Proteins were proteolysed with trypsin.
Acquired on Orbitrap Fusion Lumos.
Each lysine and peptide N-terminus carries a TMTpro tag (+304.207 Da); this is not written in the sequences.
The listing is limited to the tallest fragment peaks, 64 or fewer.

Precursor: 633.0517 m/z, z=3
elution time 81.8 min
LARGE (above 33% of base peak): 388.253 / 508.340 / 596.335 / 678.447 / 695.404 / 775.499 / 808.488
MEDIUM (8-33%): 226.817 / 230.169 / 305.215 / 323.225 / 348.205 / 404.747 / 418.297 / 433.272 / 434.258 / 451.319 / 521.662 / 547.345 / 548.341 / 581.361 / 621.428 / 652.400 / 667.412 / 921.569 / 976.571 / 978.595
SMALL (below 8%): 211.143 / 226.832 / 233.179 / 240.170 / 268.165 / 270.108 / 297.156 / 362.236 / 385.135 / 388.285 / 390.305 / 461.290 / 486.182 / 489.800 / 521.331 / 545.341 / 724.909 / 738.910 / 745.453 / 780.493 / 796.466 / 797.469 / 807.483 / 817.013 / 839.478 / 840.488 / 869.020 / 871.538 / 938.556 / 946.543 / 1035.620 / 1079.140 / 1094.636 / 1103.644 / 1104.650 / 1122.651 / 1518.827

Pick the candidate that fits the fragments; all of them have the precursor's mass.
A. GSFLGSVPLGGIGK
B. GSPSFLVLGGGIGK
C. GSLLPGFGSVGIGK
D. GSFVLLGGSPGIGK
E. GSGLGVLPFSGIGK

D, namely GSFVLLGGSPGIGK. Matched fragment ions of the b and y series: 6 for A, 5 for B, 8 for C, 15 for D and 5 for E.

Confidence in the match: 99%
Peak assignments: internal PGI = 268.165, whole tag = 305.215, b(1) = 362.236, y(5)^2 = 388.253, y(1) = 451.319, y(2) = 508.340, b(3) = 596.335, y(3) = 621.428, a(4) = 667.412, y(4) = 678.447, b(4) = 695.404, y(5) = 775.499, a(5) = 780.493, b(5) = 808.488, b(6) = 921.569, y(8) = 976.571, b(7) = 978.595, b(8) = 1035.620, b(9) = 1122.651